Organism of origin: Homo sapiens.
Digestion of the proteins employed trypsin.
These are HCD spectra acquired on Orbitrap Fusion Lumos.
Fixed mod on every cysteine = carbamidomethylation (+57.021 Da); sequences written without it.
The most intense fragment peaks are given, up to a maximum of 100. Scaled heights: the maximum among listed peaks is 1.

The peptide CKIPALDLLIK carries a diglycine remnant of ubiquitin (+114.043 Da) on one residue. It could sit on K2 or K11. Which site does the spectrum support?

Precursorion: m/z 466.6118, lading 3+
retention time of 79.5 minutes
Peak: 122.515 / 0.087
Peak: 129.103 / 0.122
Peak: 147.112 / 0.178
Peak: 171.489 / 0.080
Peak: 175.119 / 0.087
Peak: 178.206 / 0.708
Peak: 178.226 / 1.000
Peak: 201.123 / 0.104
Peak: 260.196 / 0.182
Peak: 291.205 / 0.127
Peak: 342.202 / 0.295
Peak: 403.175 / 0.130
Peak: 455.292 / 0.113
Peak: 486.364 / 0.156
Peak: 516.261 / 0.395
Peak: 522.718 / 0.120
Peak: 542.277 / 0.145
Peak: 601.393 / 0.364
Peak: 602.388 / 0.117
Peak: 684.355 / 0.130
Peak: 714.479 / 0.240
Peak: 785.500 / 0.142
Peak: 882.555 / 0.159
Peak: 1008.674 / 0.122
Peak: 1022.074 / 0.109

Modified at K2: CK[GG]IPALDLLIK. The observation of b3 at 516.261, y5 at 601.393 and y6 at 714.479 is consistent with K2 and inconsistent with K11.

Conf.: 99%
Fragment ions: 516.261 (b3), 601.393 (y5), 342.202 (internal LDL), 714.479 (y6), 260.196 (y2), 147.112 (y1), 882.555 (y8), 486.364 (y4), 785.500 (y7), 403.175 (b2), 684.355 (b5), 129.103 (y1-H2O)